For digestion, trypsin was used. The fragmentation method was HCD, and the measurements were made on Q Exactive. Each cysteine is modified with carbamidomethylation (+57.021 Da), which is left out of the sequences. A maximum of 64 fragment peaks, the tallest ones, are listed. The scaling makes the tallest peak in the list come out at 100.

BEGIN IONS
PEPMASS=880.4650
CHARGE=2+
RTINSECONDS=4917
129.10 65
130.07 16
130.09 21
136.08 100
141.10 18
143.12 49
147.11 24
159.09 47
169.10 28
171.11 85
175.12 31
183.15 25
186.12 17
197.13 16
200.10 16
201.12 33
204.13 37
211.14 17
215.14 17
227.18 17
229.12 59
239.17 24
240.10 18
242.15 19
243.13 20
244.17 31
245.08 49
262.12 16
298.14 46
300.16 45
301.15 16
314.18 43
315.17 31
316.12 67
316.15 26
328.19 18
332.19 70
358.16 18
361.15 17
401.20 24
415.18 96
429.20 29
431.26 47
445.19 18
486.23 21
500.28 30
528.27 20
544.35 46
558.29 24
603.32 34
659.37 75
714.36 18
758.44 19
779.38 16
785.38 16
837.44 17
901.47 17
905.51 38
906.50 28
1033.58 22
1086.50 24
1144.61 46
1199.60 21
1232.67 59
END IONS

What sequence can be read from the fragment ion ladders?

Since the precursor at m/z 880.4650 has charge 2+, its neutral mass is 1758.915 Da.

y ions in order from the C-terminus, measured from water plus a proton (19.018):
y1 147.11: +128.09 = K
y2 204.13: +57.02 = G
y3 332.19: +128.06 = Q
y4 431.26: +99.07 = V
y5 544.35: +113.09 = L/I
y6 659.37: +115.02 = D
y7 758.44: +99.07 = V
y8 905.51: +147.07 = F
y9 1033.58: +128.07 = Q
y11 1232.67: +199.09 = possibly A + Q (order not shown)
Taking the last y ion from MH+ leaves 527.25 = residues not identified by this step

b series read N-terminus first; origin at a proton (1.007):
b2 171.11: +170.10 = possibly A + V, or G + L/I (order not shown)
b3 300.16: +129.05 = E
b4 415.18: +115.02 = D
b5 528.27: +113.09 = L/I

Combined: <gap 170.10>EDL<gap 199.09>QFVDLVQGK. These steps give only the mass of each gap. Read L as L or I.

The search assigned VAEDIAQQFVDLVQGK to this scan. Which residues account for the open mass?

The gap of 170.10 is VA, calculated 170.106.
The gap of 199.09 is AQ, calculated 199.096.
Peptide mass: 1758.915 Da (calculated).

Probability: 99%
Peak identities:
129.10	y1-H2O
130.09	y1-NH3
143.12	a2
147.11	y1
171.11	b2
186.12	y2-H2O
204.13	y2
300.16	b3
314.18	y3-H2O
315.17	y3-NH3
316.12	int(AED)
328.19	int(VDL)
332.19	y3
358.16	int(EDI)
415.18	b4
429.20	int(AEDI)
431.26	y4
528.27	b5
544.35	y5
659.37	y6
758.44	y7
905.51	y8
1033.58	y9
1144.61	y10-NH3
1232.67	y11